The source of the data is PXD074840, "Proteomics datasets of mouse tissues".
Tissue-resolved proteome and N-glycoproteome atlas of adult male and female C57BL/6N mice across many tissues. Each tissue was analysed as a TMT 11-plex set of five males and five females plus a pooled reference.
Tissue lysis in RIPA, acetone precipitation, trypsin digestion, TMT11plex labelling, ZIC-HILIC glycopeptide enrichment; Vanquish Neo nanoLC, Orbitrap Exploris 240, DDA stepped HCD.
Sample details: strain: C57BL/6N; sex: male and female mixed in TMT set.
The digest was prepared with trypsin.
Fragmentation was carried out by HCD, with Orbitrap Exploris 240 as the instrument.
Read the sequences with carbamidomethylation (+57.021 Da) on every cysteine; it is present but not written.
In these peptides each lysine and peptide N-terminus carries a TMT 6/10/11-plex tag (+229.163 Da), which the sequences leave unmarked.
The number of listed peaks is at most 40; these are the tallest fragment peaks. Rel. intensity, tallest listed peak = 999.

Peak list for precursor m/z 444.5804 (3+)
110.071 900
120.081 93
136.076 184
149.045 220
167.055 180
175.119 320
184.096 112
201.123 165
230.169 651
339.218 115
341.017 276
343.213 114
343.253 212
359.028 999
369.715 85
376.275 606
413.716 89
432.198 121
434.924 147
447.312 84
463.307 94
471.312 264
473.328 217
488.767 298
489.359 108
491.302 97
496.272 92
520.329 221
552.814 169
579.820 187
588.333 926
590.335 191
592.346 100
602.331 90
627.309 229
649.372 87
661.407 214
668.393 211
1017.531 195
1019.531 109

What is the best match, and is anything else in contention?
IQPHSTTYR (confidence 0.95)

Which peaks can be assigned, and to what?
175.12 y1+, 627.31 y5+, 343.25 b1+, 471.31 b2+, 488.77 b7-H2O++, 110.07 immonium H, 136.08 immonium Y, 230.17 intact tag

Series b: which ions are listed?
b1 and b2.

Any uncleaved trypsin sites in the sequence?
No.